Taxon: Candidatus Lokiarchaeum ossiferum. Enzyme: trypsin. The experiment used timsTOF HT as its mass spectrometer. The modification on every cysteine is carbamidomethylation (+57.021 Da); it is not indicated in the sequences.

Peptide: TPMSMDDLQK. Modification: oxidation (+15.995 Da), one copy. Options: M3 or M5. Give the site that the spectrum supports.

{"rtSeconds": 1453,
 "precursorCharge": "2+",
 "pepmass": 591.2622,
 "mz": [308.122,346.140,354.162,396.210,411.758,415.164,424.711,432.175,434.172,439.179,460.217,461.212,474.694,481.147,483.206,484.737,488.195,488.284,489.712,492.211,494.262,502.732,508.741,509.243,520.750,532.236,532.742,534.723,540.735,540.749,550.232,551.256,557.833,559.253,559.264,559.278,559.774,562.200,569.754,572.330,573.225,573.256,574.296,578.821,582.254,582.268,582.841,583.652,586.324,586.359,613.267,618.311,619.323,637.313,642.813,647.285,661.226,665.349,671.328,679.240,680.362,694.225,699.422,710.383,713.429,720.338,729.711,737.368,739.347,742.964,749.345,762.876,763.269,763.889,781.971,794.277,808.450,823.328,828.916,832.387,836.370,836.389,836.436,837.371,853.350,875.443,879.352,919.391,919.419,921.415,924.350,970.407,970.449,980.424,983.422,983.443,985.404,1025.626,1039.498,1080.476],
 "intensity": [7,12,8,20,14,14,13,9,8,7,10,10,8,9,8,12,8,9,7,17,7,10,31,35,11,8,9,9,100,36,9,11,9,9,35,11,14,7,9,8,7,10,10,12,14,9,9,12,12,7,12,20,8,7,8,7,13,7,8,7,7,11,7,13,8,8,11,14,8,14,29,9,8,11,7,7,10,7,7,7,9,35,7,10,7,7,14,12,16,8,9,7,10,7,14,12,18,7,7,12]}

The residue carrying it is M3: TPM(ox)SMDDLQK. For b3 at 346.140, y6 at 749.345 and y7 at 836.389, M3 gives a match and placement on M5 gives none.

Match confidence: 0.99
Ions assigned:
346.140  b3
415.164  b4-H2O
483.206  y8-H2O^2
492.211  y8^2
508.741  y9-CH4SO^2
509.243  y9-CH4SO^2+i
532.236  y9-NH3^2
532.742  y9-NH3^2+i
540.735  y9^2
559.264  p-CH4SO^2
582.254  p-H2O^2
618.311  y5
661.226  b6-H2O
679.240  b6
749.345  y6
794.277  b7
836.389  y7
919.419  y8-CH4SO
983.422  y8
1080.476  y9